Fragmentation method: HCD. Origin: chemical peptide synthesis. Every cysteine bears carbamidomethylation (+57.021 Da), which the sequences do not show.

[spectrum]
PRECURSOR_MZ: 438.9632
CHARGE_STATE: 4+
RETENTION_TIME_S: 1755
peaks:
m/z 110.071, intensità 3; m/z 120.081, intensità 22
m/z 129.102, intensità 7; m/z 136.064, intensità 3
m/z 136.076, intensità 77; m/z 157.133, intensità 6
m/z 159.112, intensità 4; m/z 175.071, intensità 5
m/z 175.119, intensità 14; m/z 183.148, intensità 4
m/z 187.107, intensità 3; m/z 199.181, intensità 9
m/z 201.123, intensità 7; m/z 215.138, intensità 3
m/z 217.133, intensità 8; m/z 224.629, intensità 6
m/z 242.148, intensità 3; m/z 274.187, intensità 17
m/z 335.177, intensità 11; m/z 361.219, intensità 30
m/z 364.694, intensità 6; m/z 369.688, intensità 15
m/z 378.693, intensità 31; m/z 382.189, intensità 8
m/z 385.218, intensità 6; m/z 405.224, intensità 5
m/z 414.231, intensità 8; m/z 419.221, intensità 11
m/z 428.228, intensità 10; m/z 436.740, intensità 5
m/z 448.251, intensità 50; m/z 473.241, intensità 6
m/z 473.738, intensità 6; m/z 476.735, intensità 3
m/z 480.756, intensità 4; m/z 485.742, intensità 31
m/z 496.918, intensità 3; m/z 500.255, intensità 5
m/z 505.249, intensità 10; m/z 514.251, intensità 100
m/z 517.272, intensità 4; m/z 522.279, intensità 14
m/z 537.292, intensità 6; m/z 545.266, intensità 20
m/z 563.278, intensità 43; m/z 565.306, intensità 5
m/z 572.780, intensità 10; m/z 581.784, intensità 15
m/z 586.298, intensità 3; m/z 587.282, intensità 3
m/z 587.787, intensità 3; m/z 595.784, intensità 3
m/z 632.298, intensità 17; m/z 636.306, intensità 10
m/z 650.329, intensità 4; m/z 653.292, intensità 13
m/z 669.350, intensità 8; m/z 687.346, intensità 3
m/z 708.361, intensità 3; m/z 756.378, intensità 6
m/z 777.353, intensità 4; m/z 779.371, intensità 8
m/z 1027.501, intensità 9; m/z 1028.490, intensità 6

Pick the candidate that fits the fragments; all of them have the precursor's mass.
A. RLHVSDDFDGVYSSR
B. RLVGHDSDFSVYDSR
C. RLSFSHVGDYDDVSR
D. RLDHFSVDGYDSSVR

Candidate D. b and y ions matched in the spectrum: 2 for A, 3 for B, 6 for C and 18 for D.

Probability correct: 99%
What each peak is:
- 514.251: b(9)^2+
- 136.076: imm(Y)
- 448.251: y(4)
- 563.278: y(5)
- 485.742: b(8)^2+
- 378.693: b(6)^2+
- 361.219: y(3)
- 120.081: imm(F)
- 545.266: y(5)-H2O
- 274.187: y(2)
- 369.688: b(6)-H2O^2+
- 522.279: b(4)
- 175.119: y(1)
- 653.292: b(11)^2+
- 335.177: b(5)^2+
- 419.221: b(7)-H2O^2+
- 428.228: b(7)^2+
- 505.249: b(4)-NH3
- 1027.501: b(9)
- 669.350: b(5)
- 224.629: y(4)^2+
- 385.218: b(3)
- 756.378: b(6)
- 175.071: int SS
- 159.112: int SV-CO
- 595.784: b(10)^2+
- 110.071: imm(H)
- 187.107: int SV
- 476.735: b(8)-H2O^2+